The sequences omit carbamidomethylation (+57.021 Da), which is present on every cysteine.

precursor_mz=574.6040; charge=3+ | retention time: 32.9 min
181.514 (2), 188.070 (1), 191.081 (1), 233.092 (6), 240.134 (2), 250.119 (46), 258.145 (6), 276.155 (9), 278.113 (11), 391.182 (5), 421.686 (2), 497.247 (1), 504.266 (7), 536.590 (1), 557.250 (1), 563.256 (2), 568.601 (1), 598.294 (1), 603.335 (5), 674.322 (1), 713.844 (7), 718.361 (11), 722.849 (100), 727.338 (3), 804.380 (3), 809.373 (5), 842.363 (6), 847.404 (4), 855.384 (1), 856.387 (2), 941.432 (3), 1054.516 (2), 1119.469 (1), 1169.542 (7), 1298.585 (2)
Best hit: NYPRENTEDVLDEK
How sure: firm, 99%
Modifications: none; Precursor error: -0.1 ppm; Share of listed intensity explained: 83%; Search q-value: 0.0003; Protein: Dynein gamma chain, flagellar outer arm (ODA2, Q39575); Position in protein: 837-850; Precursor neutral mass: 1720.790 Da
Ion assignments:
| m/z | ion |
|---|---|
| 250.12 | a2 |
| 258.15 | y2-H2O |
| 276.16 | y2 |
| 278.11 | b2 |
| 391.18 | y3 |
| 497.25 | int. PREN |
| 504.27 | y4 |
| 536.59 | y13^3+ |
| 568.60 | parent-H2O^3+ |
| 598.29 | int. PRENT |
| 603.34 | y5 |
| 674.32 | y11^2+ |
| 713.84 | y12-H2O^2+ |
| 718.36 | y6 |
| 722.85 | y12^2+ |
| 727.34 | int. PRENTE |
| 804.38 | y13^2+ |
| 847.40 | y7 |
| 1119.47 | b9 |

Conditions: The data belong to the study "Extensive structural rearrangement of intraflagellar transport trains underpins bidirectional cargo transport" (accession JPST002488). This sample is of Chlamydomonas reinhardtii origin. The sample: strain: CC-4422 (dhc1b-3, mt+); genotype: dhc1b-3 temperature-sensitive dynein-2 heavy chain mutant; material: cilia; treatment: 34 °C for 10 hours, in situ DSSO cross-linking; medium: Tris-acetate-phosphate (TAP); extract: DSSO cross-linked peptides, size exclusion chromatography fraction; fraction: SEC B12. Proteins were digested with trypsin. What were the spectra measured on? Orbitrap Eclipse.